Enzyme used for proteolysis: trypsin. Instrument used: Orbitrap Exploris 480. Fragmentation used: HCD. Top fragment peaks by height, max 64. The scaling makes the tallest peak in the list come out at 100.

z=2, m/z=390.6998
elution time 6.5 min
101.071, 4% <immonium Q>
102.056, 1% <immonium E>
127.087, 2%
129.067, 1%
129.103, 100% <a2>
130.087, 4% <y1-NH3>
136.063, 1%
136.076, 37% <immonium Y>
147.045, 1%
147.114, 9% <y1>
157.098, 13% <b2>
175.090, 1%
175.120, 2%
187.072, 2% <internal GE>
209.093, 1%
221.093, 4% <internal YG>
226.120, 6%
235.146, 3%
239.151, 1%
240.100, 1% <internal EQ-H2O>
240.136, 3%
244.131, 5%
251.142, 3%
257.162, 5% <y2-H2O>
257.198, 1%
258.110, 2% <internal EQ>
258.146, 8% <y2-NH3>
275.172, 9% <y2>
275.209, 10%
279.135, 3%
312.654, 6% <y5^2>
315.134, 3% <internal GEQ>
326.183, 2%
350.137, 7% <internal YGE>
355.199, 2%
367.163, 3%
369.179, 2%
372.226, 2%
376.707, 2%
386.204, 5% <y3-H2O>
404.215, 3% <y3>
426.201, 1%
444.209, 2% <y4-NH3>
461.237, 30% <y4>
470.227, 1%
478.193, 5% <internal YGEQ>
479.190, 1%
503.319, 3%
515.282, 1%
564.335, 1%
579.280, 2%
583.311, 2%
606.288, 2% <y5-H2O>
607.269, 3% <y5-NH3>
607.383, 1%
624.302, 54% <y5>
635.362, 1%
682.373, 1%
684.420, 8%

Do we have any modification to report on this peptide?
No, none to report.

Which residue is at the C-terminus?
It is lysine (K).

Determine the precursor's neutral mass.
Subtract 1.00728 from the m/z and multiply the result by 2: 779.385 Da.

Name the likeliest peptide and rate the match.
GVYGEQK
Confidence in the match: 0.98

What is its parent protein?
Amidohydrolase (DEACI_0623, A0A8S0WMQ7), residues 163 to 169.

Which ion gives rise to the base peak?
The annotation at m/z 129.103 is a2, which stands for the first 2 residues (GV), charge 1+, minus CO.

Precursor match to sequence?
Error +4.7 ppm vs. calculated m/z 390.6980.